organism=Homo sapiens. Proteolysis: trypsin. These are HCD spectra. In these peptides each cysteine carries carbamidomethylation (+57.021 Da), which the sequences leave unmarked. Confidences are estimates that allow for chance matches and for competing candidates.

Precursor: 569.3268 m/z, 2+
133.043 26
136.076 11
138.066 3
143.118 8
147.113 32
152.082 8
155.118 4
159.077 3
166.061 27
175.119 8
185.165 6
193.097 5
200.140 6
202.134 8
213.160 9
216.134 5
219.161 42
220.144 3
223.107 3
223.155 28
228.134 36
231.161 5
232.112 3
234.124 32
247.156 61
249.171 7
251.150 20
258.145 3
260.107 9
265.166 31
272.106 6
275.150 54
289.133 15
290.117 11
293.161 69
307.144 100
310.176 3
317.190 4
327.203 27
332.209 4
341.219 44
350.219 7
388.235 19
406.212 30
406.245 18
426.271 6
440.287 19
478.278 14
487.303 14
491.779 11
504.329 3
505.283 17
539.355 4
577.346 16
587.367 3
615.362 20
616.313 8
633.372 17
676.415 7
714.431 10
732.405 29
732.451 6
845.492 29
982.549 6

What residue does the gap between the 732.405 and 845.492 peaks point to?
A difference of 113.087 is observed; it matches leucine or isoleucine (L/I), residue mass 113.084.

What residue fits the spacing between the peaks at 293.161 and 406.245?
The interval measures 113.084 and matches leucine or isoleucine (L/I), residue mass 113.084.

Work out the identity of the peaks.
133.043 → imm(C(cam))
147.113 → y1
185.165 → IV-CO internal
200.140 → VQ-CO internal
213.160 → IV internal
223.155 → HI-CO internal
228.134 → VQ internal
232.112 → VC-CO internal
251.150 → HI internal
260.107 → VC internal
265.166 → a2
275.150 → b2-H2O
289.133 → y2-H2O
290.117 → y2-NH3
293.161 → b2
307.144 → y2
317.190 → b5++
327.203 → VQV internal
341.219 → IVQ internal
350.219 → HIV internal
388.235 → b3-H2O
406.212 → y3
406.245 → b3
426.271 → VQVV internal
440.287 → IVQV internal
478.278 → HIVQ internal
487.303 → b4-H2O
491.779 → y8++
505.283 → y4
615.362 → b5-H2O
616.313 → y5-NH3
633.372 → b5
714.431 → b6-H2O
732.405 → y6
845.492 → y7
982.549 → y8

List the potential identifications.
[+42.0106]-LHIVQVVCK [0.99]

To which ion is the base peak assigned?
The ion y2 accounts for m/z 307.144: the last 2 residues (CK), charge 1+.